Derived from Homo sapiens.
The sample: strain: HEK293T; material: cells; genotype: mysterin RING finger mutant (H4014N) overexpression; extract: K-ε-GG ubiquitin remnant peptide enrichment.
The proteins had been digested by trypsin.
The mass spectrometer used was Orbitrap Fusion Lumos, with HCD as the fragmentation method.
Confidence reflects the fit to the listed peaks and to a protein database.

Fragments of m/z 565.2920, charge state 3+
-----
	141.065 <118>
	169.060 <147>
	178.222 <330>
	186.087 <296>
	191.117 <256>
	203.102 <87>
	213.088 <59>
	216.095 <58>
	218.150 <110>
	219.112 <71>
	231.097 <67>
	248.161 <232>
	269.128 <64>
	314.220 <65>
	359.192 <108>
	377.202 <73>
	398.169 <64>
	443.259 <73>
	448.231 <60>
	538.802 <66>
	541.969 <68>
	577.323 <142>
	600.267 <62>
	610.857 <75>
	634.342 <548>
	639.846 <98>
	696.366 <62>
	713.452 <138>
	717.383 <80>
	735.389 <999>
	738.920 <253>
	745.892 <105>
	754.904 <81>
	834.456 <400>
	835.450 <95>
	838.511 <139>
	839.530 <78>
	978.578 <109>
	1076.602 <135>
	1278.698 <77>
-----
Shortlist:
  ANTETTK[GG]VTGSLETK (very strong, 99%)
PTMs: a diglycine remnant of ubiquitin on K7
Elemental formula: C69H120N20O29
Explained intensity: 66%
Bond coverage: 9 of 14
Source protein: Non-selective voltage-gated ion channel VDAC1 (VDAC1, P21796)
Location: 47-61
Protein's organism: Homo sapiens
Observed mass: 1692.854 Da
Specificity: one end was not made by the enzyme
Fragment assignments:
735.389 → y7
634.342 → y6
834.456 → y8
186.087 → b2
248.161 → y2
169.060 → b2-NH3
577.323 → y5
1076.602 → y9
359.192 → y3-H2O
745.892 → y13-H2O++
639.846 → y11++
203.102 → int. TT
754.904 → y13++
717.383 → y7-H2O
1278.698 → y11
443.259 → int. TK[GG]V
377.202 → y3
231.097 → int. TE
538.802 → y9++
398.169 → b4-H2O
269.128 → b3-H2O
600.267 → b6-H2O
213.088 → int. TE-H2O